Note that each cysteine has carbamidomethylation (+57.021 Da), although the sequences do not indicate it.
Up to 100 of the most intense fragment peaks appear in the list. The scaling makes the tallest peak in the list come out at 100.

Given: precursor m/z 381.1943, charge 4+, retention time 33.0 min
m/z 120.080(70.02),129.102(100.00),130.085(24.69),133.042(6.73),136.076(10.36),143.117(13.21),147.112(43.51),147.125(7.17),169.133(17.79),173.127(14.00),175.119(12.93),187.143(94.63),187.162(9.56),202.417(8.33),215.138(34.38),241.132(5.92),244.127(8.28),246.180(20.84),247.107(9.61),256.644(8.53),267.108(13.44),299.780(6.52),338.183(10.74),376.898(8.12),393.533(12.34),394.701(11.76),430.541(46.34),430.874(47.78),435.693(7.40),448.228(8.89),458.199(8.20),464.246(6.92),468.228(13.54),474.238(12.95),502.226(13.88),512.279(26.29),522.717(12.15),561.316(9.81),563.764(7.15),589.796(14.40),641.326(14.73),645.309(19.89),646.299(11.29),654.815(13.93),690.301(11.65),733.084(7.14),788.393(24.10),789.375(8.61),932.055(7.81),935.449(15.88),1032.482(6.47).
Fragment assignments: y1 +K = 147.112; y2 +V = 246.180; y4 +HE = 512.279; y4++ = 256.644; y5 +E = 641.326; y6 +F = 788.393; y6++ = 394.701; y7 +F = 935.449; y7++ = 468.228; y9++ +DK = 589.796; y9+++ = 393.533; y11+++ +LE = 474.238; b2 +TL = 215.138; y1-H2O = 129.102; y1-NH3 = 130.085; y10-H2O++ = 645.309; a2 = 187.143; int. DK = 244.127; int. EH = 267.108; Imm-F = 120.080
ID: TLEDKFFEHEVK 99%
Elemental formula: C70H104N16O22; Precursor mass error: -2.0 ppm; Bonds covered: 9 of 11; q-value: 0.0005; Source protein: V-type proton ATPase subunit (vha-16, Q95YD5); Organism: Caenorhabditis elegans; Precursor neutral mass: 1520.748 Da; Residues whose order the peaks leave open: D4-K5, H9-E10

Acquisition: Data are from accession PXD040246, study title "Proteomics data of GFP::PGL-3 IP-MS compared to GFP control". The sample was prepared from Caenorhabditis elegans. Conditions of this sample: material: embryos; treatment: heat stress (26 °C); extract: GFP-Trap immunoprecipitation. Proteolytic enzyme: trypsin. Instrument used: Orbitrap Exploris 480. Fragmentation used: HCD.